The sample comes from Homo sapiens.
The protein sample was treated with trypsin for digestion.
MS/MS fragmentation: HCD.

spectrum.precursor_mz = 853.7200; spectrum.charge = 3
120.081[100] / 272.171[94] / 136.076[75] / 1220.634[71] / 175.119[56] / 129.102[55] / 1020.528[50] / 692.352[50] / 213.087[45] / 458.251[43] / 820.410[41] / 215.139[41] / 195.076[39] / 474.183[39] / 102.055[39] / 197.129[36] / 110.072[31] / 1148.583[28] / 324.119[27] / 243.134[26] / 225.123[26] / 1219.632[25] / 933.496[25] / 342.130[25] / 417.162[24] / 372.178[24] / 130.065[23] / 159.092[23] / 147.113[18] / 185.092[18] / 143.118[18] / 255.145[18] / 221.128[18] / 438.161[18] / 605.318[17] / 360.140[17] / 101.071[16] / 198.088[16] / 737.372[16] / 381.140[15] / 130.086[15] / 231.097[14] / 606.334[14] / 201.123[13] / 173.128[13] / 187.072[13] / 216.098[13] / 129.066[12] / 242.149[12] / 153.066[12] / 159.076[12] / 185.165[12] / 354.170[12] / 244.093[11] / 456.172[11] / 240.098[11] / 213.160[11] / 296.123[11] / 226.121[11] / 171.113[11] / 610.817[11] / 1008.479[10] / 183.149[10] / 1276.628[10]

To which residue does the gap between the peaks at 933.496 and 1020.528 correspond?
A gap of 87.032 fits serine (S), residue mass 87.032.

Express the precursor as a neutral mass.
By the relation M = (m/z − 1.00728) × 3, M is 2558.138 Da.

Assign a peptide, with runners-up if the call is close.
1) [Acetyl]-STEGGFGGTSSSDAQQSLQSFWPR	0.99

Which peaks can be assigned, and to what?
120.081: F immonium
272.171: y2
175.119: y1
1020.528: y8
692.352: y5
213.087: b2-18
458.251: y3
820.410: y6
474.183: b5
102.055: a1
1148.583: y9
933.496: y7
342.130: b3-18
417.162: b4
159.092: W immonium
255.145: y2-17
605.318: y4
360.140: b3
101.071: Q immonium
198.088: internal-QS-18
231.097: b2
201.123: internal-SL
173.128: internal-SL-28
187.072: internal-EG
216.098: internal-QS
242.149: internal-LQ
159.076: internal-GT
244.093: internal-EGG
456.172: b5-18

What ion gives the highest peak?
Peak m/z 120.081 -> F immonium: the immonium ion of phenylalanine.

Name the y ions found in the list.
y1, y2, y3, y4, y5, y6, y7, y8 and y9.